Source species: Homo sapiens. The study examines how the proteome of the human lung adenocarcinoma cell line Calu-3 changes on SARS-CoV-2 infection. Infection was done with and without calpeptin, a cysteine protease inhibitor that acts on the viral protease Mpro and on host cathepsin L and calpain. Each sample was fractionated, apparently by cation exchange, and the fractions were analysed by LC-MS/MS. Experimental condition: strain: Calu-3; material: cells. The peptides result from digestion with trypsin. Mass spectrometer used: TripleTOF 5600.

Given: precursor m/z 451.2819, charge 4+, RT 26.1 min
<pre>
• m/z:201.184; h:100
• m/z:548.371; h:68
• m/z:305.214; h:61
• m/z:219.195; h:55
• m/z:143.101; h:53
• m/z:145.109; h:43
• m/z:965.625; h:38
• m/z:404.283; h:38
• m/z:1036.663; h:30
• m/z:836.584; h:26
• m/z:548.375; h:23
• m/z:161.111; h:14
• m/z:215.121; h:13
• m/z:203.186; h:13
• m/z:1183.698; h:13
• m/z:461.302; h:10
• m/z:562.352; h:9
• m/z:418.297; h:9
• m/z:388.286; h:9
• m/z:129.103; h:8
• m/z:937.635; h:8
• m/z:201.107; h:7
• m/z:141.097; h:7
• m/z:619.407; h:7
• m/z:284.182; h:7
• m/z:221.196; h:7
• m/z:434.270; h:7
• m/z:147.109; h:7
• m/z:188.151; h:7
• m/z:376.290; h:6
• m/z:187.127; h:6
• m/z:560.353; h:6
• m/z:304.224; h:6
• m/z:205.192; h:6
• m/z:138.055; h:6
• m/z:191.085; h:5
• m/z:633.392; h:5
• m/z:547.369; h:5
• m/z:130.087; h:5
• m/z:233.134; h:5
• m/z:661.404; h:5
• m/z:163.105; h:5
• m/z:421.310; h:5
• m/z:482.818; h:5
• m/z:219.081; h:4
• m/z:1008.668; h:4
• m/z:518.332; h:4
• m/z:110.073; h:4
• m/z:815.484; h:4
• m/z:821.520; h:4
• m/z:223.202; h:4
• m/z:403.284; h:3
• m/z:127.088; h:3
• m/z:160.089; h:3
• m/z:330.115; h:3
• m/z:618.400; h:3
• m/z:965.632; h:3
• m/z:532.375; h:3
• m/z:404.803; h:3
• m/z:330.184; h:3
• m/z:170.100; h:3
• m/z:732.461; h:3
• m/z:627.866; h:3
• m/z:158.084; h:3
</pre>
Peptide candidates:
1) [+304.2054]-VK[+304.2054]EAM[+15.9949]APK[+304.2054], high
Modifications: an iTRAQ 8-plex tag on the N-terminus, an iTRAQ 8-plex tag on K2, oxidation on M5 and an iTRAQ 8-plex tag on K8 | Molecular formula: C59[13C]21H140N19[15N]3O21S | Share of listed intensity explained: 36% | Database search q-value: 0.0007 | From protein: Beta-casein (CSN2, P02666) | Protein positions: 113-120 | Species: Bos taurus | Order not fixed by the main ion series: P7-K8
Fragment matches:
mz,ion
305.214,cleaved tag
376.290,a1
404.283,b1
548.371,y2
619.407,y3
627.866,b6++
633.392,internal-K[+304.2054]EA
836.584,b2
937.635,a3
965.625,b3
1008.668,a4
1036.663,b4
1183.698,b5